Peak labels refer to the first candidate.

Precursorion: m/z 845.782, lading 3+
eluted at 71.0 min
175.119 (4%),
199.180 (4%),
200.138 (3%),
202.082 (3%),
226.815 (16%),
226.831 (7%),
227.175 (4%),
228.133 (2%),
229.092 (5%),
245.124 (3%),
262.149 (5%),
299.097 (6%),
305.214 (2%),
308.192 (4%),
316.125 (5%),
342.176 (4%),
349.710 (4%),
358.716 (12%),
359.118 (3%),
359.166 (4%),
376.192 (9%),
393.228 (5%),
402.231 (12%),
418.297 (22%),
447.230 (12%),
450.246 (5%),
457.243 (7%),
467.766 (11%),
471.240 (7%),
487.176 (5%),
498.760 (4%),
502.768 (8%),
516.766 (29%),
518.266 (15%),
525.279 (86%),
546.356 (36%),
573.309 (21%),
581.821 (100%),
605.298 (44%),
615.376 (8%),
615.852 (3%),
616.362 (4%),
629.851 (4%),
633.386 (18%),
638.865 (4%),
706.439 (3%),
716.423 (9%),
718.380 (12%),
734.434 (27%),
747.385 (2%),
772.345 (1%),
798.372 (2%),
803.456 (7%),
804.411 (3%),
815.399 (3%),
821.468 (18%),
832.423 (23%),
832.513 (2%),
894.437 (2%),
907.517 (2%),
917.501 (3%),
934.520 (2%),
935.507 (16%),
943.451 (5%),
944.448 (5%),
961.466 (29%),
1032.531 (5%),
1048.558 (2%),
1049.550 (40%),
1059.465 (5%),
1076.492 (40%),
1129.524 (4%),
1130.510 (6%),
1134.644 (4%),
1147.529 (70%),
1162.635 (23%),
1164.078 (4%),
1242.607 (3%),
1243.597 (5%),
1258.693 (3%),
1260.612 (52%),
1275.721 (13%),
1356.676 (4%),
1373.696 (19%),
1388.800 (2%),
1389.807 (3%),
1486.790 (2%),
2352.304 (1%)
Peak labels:
1147.529 → y11
1260.612 → y12
605.298 → y6
1049.550 → b7
1076.492 → y10
546.356 → b2
961.466 → y9
734.434 → b4
1162.635 → b8
832.423 → y8
418.297 → b1
1373.696 → y13
633.386 → b3
821.468 → b5
935.507 → b6
518.266 → y5
1275.721 → b9
718.380 → y7
447.230 → y4
716.423 → b4-18
376.192 → y3
615.376 → b3-18
803.456 → b5-18
1130.510 → y11-17
262.149 → y2
1032.531 → b7-17
1059.465 → y10-17
229.092 → internal NN
944.448 → y9-17
943.451 → y9-18
1243.597 → y12-17
316.125 → internal SNN
199.180 → internal LL-28
1129.524 → y11-18
175.119 → y1
342.176 → internal NNL
616.362 → b3-17
1356.676 → y13-17
359.166 → y3-17
227.175 → internal LL
1134.644 → a8
1258.693 → b9-17
1242.607 → y12-18
202.082 → internal SN
200.138 → internal NL-28
917.501 → b6-18
815.399 → y8-17
245.124 → y2-17
359.118 → internal DEN
706.439 → a4
1389.807 → b10 13C
228.133 → internal NL
305.214 → intact tag
1388.800 → b10
1486.790 → y14
907.517 → a6
Match: [TMTpro]-LQSTSNNLLIADENLSAANSR 0.99
Modifications: a TMTpro tag on the N-terminus
Observed mass: 2534.324 Da

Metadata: Taxon: Bdellovibrio bacteriovorus HD100. Recorded for this sample: strain: HD100 and K-12 MG1655; material: cell pellet; genotype: wild type; medium: Ca/HEPES buffer. The digestion used trypsin. Tandem mass spectra were obtained on Orbitrap Fusion Lumos.